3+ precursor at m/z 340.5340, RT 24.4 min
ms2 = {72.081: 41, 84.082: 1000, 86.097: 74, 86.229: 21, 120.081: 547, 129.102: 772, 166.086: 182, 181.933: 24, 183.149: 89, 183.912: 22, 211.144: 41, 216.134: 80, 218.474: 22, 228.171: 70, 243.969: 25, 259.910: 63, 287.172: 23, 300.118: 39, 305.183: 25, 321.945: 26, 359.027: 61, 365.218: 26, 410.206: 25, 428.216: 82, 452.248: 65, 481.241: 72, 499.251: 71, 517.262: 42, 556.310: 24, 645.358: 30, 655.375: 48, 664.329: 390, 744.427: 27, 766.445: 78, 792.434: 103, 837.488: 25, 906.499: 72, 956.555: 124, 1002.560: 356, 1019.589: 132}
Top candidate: KVKPDSKAF - 99%
Monoisotopic mass: 1018.5811 Da
Source protein: Cyclin-dependent kinase 8 (CDK8, P49336)
Residues whose order the peaks leave open: K1-V2, P4-D5, K7-A8
Identified fragments:
immonium V 72.081
immonium K-NH3 84.082
immonium F 120.081
y1 166.086
b2-NH3 211.144
b2 228.171
internal-SKA 287.172
internal-PDS 300.118
y3 365.218
internal-KPDS 428.216
y4 452.248
internal-PDSKA 499.251
b6 655.375
y6 664.329
b7-NH3 766.445
b8-NH3 837.488
precursor 1019.589

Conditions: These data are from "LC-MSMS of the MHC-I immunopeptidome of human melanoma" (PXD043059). The sample derives from Homo sapiens. The sample: extract: MHC class I immunoprecipitated peptides. There was no protease digestion in this experiment. Tandem mass spectra were obtained on orbitrap.